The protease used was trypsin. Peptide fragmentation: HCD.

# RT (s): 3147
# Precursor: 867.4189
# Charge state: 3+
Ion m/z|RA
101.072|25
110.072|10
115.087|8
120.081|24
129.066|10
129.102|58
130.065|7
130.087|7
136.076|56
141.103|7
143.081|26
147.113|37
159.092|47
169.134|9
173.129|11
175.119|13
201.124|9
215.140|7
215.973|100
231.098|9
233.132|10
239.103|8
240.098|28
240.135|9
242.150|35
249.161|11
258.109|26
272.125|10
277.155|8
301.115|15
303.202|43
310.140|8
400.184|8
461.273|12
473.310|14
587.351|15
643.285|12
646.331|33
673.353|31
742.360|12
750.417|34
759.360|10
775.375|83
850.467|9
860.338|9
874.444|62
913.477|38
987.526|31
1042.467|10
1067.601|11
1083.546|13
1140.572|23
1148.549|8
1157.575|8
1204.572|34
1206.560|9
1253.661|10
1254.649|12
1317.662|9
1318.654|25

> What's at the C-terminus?
Residue: lysine (K).

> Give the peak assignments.
y1 = 147.113; y3 = 303.202; y5 = 473.310; y6 = 587.351; y7 = 750.417; y8 = 913.477; y11 = 1204.572; y12 = 1317.662; b2 = 143.081; b3 = 272.125; b4 = 400.184; b6 = 643.285; b7 = 742.360; b10 = 1042.467; y1-H2O = 129.102; y1-NH3 = 130.087; y10-CH4SO = 1083.546; y11-CH4SO = 1140.572; y12-CH4SO = 1253.661; a2 = 115.087; internal-DGQ = 301.115; Imm-Q = 101.072; Imm-Y = 136.076; Imm-W = 159.092

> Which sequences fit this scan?
AAEQGWVDGQLQLGSM[Oxidation]YYNGIGVK (confident, 99%)

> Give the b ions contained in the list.
b2, b3, b4, b6, b7 and b10.

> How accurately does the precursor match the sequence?
Referenced to the computed m/z of 867.4198, the error is -1.1 ppm.